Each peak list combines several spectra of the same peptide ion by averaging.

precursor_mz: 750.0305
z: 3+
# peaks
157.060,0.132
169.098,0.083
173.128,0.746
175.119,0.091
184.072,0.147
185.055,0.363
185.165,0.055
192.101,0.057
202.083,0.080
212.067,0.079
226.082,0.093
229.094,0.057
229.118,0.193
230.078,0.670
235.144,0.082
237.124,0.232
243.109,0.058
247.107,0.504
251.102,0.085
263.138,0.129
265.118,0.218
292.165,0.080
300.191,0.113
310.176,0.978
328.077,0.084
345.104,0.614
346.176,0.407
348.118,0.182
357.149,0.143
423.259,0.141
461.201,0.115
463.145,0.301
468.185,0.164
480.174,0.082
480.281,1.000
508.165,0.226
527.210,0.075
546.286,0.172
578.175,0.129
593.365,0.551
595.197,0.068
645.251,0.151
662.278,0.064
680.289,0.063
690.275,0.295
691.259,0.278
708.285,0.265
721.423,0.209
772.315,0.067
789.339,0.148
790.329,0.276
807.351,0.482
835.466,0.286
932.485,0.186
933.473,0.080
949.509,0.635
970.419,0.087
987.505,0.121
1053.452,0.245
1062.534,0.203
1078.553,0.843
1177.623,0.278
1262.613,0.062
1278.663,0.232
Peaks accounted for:
m/z 202.08: a(2)+
m/z 212.07: b(2)-H2O+
m/z 229.09: internal NN
m/z 229.12: internal VE
m/z 230.08: b(2)+
m/z 235.14: internal VY-CO
m/z 237.12: internal YT-CO
m/z 243.11: internal NQ
m/z 247.11: internal YT-H2O
m/z 251.10: internal YS
m/z 263.14: internal VY
m/z 265.12: internal YT
m/z 292.17: y(2)-H2O+
m/z 300.19: internal SLV
m/z 310.18: y(2)+
m/z 328.08: b(3)-NH3+
m/z 345.10: b(3)+
m/z 357.15: internal NNQ
m/z 423.26: y(3)+
m/z 480.17: a(4)+
m/z 480.28: y(4)+
m/z 508.17: b(4)+
m/z 578.18: b(5)-NH3+
m/z 593.37: y(5)+
m/z 595.20: b(5)+
m/z 680.29: a(6)+
m/z 690.28: b(6)-H2O+
m/z 691.26: b(6)-NH3+
m/z 708.29: b(6)+
m/z 721.42: y(6)+
m/z 789.34: b(7)-H2O+
m/z 790.33: b(7)-NH3+
m/z 807.35: b(7)+
m/z 835.47: y(7)+
m/z 932.49: y(8)-NH3+
m/z 933.47: y(8)-NH3+ M+1
m/z 949.51: y(8)+
m/z 970.42: b(8)+
m/z 1053.45: b(9)-H2O+
m/z 1078.55: y(9)+
m/z 1177.62: y(10)+
m/z 1278.66: y(11)+
Sequence: NN[+0.9840]DYSLVYTVENNQLGLYK
Match probability: 0.70
Other candidates: N[+0.9840]NDYSLVYTVENNQLGLYK (prob. 0.30)
These differ only in where the modification sits.
Species: Escherichia coli

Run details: The sample under study is from Escherichia coli. These are HCD spectra.